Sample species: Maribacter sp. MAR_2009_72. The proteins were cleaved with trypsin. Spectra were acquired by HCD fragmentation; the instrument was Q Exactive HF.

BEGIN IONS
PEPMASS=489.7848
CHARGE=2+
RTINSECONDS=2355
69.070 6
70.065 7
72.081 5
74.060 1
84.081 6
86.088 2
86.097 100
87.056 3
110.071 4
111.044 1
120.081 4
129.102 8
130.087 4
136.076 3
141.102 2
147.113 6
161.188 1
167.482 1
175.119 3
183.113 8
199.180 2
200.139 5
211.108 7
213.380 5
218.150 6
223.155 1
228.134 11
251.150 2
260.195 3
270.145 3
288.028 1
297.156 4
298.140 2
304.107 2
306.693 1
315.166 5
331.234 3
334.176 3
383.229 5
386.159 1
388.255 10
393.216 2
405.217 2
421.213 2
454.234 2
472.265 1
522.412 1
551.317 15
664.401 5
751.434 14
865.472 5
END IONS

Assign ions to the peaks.
86.097 Imm-L/I
551.317 y5
751.434 y7
228.134 b2
388.255 y4
129.102 y1-H2O
211.108 b2-NH3
147.113 y1
84.081 Imm-K-NH3
218.150 y2
865.472 y8
200.139 a2
664.401 y6
315.166 b3
297.156 b3-H2O
130.087 y1-NH3
334.176 internal-LYG
331.234 y3
136.076 Imm-Y
87.056 Imm-N
298.140 b3-NH3

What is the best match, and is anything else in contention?
INSLYGLAK
Confidence in the match: very high, 99%

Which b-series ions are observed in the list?
b2 and b3.

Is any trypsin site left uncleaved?
The peptide contains none.

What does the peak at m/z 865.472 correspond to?
At m/z 865.472 the ion is y8, which denotes the last 8 residues (NSLYGLAK), charge 1+.

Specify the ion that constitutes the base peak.
Identity of m/z 86.097: Imm-L/I - the immonium ion of leucine or isoleucine.